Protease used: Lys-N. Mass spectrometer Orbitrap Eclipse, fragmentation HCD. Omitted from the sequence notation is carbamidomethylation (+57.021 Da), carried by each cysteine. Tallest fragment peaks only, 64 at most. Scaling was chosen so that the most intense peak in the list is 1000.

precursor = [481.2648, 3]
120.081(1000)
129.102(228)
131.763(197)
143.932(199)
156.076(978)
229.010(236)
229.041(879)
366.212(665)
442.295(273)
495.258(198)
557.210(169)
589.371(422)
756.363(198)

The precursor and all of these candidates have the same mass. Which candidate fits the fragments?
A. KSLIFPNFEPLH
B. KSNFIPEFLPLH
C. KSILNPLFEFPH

A, namely KSLIFPNFEPLH.

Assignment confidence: firm
Peaks accounted for:
156.076: y1
366.212: y3
495.258: y4
756.363: y6
442.295: b4
589.371: b5
120.081: F immonium